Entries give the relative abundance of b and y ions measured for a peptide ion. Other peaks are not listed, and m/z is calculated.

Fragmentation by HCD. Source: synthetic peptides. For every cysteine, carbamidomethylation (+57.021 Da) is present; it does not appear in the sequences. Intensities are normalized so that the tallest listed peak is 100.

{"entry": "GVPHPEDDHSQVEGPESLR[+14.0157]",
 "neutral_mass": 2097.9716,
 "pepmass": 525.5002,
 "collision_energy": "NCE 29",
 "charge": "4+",
 "MZ": [157.097, 189.135, 302.219, 308.177, 336.687, 389.251, 391.209, 492.712, 518.293, 600.257, 615.346, 615.950, 648.301, 649.792, 672.367, 714.313, 732.331, 742.824, 801.410, 854.892, 900.479],
 "I": [35, 19, 17, 80, 19, 94, 14, 3, 73, 64, 39, 5, 27, 57, 71, 20, 4, 56, 23, 100, 4],
 "ion": ["b2", "y1", "y2", "y5^2", "y6^2", "y3", "b4", "b9^2", "y4", "b11^2", "y5", "y16^3", "y17^3", "b12^2", "y6", "b13^2", "b7", "b14^2", "y7", "y15^2", "y8"]}

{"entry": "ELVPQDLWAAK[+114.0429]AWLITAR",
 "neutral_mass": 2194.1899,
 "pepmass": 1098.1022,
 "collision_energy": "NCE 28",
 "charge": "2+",
 "MZ": [175.119, 243.134, 246.156, 342.202, 347.204, 460.288, 573.372, 682.341, 683.362, 759.451, 795.425, 814.949, 830.488, 927.505, 977.039, 981.504, 1052.541, 1072.626, 1123.578, 1143.663, 1214.700, 1400.780, 1513.864, 1628.891, 1854.002],
 "I": [2, 8, 2, 2, 9, 5, 5, 1, 1, 6, 2, 1, 8, 100, 8, 3, 1, 8, 1, 10, 17, 14, 4, 4, 5],
 "ion": ["y1", "b2", "y2", "b3", "y3", "y4", "y5", "b6", "b11^2", "y6", "b7", "y13^2", "y7", "y15^2", "y16^2", "b8", "b9", "y8", "b10", "y9", "y10", "y11", "y12", "y13", "y15"]}

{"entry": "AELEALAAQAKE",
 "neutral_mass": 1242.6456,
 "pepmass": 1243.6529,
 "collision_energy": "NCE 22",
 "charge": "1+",
 "MZ": [276.155, 314.171, 347.193, 443.214, 475.251, 514.251, 546.288, 617.325, 627.335, 698.372, 730.409, 769.409, 801.446, 897.468, 930.489, 968.505, 1043.573, 1096.600],
 "I": [3, 3, 2, 3, 33, 11, 44, 40, 30, 50, 14, 53, 19, 52, 4, 100, 17, 32],
 "ion": ["y2", "b3", "y3", "b4", "y4", "b5", "y5", "y6", "b6", "b7", "y7", "b8", "y8", "b9", "y9", "b10", "y10", "b11"]}

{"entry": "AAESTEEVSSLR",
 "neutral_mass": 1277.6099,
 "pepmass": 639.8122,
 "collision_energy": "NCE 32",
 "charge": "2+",
 "MZ": [143.081, 175.119, 272.124, 288.203, 359.156, 375.235, 462.267, 561.336, 589.246, 690.378, 819.421, 920.468, 1007.500, 1136.543],
 "I": [60, 17, 25, 5, 8, 16, 56, 49, 2, 62, 67, 64, 100, 30],
 "ion": ["b2", "y1", "b3", "y2", "b4", "y3", "y4", "y5", "b6", "y6", "y7", "y8", "y9", "y10"]}

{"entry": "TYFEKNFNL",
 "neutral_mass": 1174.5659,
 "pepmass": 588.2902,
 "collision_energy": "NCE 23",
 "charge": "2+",
 "MZ": [132.102, 246.145, 265.118, 412.187, 456.235, 507.256, 522.743, 537.766, 541.229, 635.351, 669.324, 764.394, 783.367, 911.462, 930.436, 1044.479, 1074.526],
 "I": [5, 7, 51, 6, 8, 1, 6, 4, 3, 9, 1, 18, 2, 100, 12, 7, 2],
 "ion": ["y1", "y2", "b2", "b3", "y7^2", "y4", "b8^2", "y8^2", "b4", "y5", "b5", "y6", "b6", "y7", "b7", "b8", "y8"]}

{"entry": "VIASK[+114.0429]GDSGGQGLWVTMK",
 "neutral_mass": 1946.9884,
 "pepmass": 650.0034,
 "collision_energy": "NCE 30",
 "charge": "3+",
 "MZ": [147.113, 213.160, 278.153, 284.197, 379.201, 478.269, 586.289, 642.831, 664.349, 777.433, 789.391, 832.907, 834.454, 868.425, 924.967, 962.513, 1019.534, 1076.556, 1163.588, 1171.570, 1278.615, 1335.636],
 "I": [45, 100, 30, 23, 83, 46, 6, 14, 78, 20, 57, 44, 71, 87, 19, 11, 16, 32, 26, 8, 15, 54],
 "ion": ["y1", "b2", "y2", "b3", "y3", "y4", "b12^2", "b13^2", "y5", "y6", "y14^2", "y15^2", "y7", "y16^2", "y17^2", "y8", "y9", "y10", "y11", "b12", "y12", "y13"]}

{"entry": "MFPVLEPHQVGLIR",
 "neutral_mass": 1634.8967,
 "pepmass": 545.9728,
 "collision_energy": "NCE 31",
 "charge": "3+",
 "MZ": [175.119, 279.116, 288.203, 411.751, 458.309, 460.277, 524.799, 557.377, 581.341, 630.875, 679.401, 685.436, 752.935, 822.494, 919.547, 1048.590, 1161.674],
 "I": [5, 15, 2, 17, 15, 100, 7, 20, 48, 25, 83, 23, 5, 7, 82, 16, 14],
 "ion": ["y1", "b2", "y2", "y7^2", "y4", "y8^2", "y9^2", "y5", "y10^2", "y11^2", "y12^2", "y6", "y13^2", "y7", "y8", "y9", "y10"]}

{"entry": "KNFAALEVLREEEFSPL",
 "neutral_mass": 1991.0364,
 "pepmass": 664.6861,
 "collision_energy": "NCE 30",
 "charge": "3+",
 "MZ": [132.102, 229.155, 316.187, 390.214, 532.288, 645.372, 700.880, 765.402, 766.404, 774.414, 838.936, 882.452],
 "I": [1, 100, 9, 1, 3, 3, 6, 21, 3, 2, 17, 36],
 "ion": ["y1", "y2", "y3", "b3", "b5", "b6", "b12^2", "b13^2", "y13^2", "b7", "b14^2", "b15^2"]}

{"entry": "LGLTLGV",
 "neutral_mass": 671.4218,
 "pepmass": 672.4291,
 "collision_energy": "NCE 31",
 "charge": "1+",
 "MZ": [171.113, 175.108, 284.197, 288.192, 385.245, 389.239, 498.329, 555.350],
 "I": [13, 11, 36, 17, 100, 13, 24, 9],
 "ion": ["b2", "y2", "b3", "y3", "b4", "y4", "b5", "b6"]}

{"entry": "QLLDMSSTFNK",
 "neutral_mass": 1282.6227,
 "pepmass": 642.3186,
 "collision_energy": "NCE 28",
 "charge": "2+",
 "MZ": [147.113, 242.150, 261.156, 355.234, 408.224, 470.261, 509.272, 596.304, 683.336, 814.376, 929.403, 1042.487, 1137.525, 1155.571],
 "I": [18, 31, 22, 12, 15, 4, 12, 26, 65, 53, 95, 100, 3, 11],
 "ion": ["y1", "b2", "y2", "b3", "y3", "b4", "y4", "y5", "y6", "y7", "y8", "y9", "b10", "y10"]}

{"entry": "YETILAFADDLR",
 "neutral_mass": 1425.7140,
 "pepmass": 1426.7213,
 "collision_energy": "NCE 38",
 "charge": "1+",
 "MZ": [175.119, 288.203, 293.113, 394.161, 403.230, 507.245, 518.257, 589.294, 620.329, 736.362, 807.400, 920.484, 1134.615],
 "I": [35, 100, 30, 31, 21, 6, 3, 3, 1, 2, 2, 1, 4],
 "ion": ["y1", "y2", "b2", "b3", "y3", "b4", "y4", "y5", "b5", "y6", "y7", "y8", "y10"]}

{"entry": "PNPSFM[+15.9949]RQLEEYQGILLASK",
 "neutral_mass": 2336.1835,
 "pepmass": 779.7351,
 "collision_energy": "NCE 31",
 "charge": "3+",
 "MZ": [147.113, 212.103, 234.145, 305.182, 396.188, 418.266, 423.700, 487.729, 531.350, 544.271, 644.434, 673.314, 701.456, 818.875, 829.514, 847.386, 897.975, 903.928, 971.509, 992.578, 1015.025, 1063.551, 1120.573, 1250.663],
 "I": [11, 100, 22, 21, 2, 18, 2, 1, 20, 1, 3, 3, 25, 2, 10, 10, 4, 4, 11, 8, 8, 69, 8, 5],
 "ion": ["y1", "b2", "y2", "y3", "b4", "y4", "b7^2", "b8^2", "y5", "b9^2", "y6", "b11^2", "y7", "b13^2", "y8", "b14^2", "y15^2", "b15^2", "y16^2", "y9", "y17^2", "y18^2", "y19^2", "y11"]}

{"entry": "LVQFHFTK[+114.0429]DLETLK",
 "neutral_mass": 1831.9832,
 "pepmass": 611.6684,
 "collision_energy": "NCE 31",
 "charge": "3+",
 "MZ": [147.113, 213.160, 260.197, 341.218, 361.245, 490.287, 603.371, 673.359, 718.398, 746.893, 810.923, 860.457, 960.536, 1061.584, 1208.652, 1345.711],
 "I": [27, 47, 14, 6, 17, 10, 19, 63, 22, 46, 100, 82, 11, 19, 20, 9],
 "ion": ["y1", "b2", "y2", "b3", "y3", "y4", "y5", "y10^2", "y6", "y11^2", "y12^2", "y13^2", "y7", "y8", "y9", "y10"]}

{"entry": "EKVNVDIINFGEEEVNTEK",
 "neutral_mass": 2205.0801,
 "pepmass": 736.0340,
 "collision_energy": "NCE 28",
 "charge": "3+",
 "MZ": [147.113, 258.145, 276.155, 377.203, 399.721, 456.263, 471.256, 491.246, 513.285, 570.325, 586.819, 590.314, 591.270, 615.330, 648.291, 685.352, 719.357, 798.436, 848.400, 911.520, 977.442, 1025.563, 1034.464, 1039.026, 1172.631, 1181.532, 1295.575],
 "I": [11, 5, 6, 9, 3, 11, 6, 26, 5, 4, 6, 14, 15, 5, 6, 16, 27, 72, 47, 37, 26, 34, 100, 4, 7, 24, 33],
 "ion": ["y1", "b2", "y2", "y3", "b7^2", "b8^2", "b4", "y4", "b9^2", "b5", "b10^2", "y5", "y10^2", "b11^2", "y11^2", "b6", "y6", "b7", "y7", "b8", "y8", "b9", "y9", "y18^2", "b10", "y10", "y11"]}